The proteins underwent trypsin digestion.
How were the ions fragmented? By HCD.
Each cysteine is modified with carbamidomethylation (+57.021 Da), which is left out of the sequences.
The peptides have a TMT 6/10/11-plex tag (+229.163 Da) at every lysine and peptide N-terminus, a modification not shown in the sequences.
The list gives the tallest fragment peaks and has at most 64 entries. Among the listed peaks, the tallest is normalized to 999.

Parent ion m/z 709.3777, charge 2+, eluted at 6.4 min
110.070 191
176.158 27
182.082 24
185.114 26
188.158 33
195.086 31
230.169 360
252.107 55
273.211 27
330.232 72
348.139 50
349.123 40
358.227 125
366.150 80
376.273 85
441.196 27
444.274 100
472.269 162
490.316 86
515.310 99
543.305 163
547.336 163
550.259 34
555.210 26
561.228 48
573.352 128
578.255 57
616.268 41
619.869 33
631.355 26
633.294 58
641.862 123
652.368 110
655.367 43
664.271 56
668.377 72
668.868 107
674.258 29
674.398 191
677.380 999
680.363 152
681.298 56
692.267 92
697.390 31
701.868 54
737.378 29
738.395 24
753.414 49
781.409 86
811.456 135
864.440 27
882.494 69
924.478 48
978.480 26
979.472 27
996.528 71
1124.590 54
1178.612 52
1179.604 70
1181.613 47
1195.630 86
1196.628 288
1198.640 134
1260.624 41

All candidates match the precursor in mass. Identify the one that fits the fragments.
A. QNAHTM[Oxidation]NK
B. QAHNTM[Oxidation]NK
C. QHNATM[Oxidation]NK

Candidate A, QNAHTM[Oxidation]NK.

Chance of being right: 99%
Assignments:
precursor-CH4SO^2+	677.380
whole tag	230.169
y4-CH4SO	674.398
imm(H)	110.070
b3	543.305
b2	472.269
b4	680.363
y5-CH4SO	811.456
y3-CH4SO	573.352
b1	358.227
a4	652.368
a2	444.274
a3	515.310
y2	490.316
b5	781.409
y1	376.273
a1	330.232
y6-CH4SO	882.494
a5	753.414
y4	738.395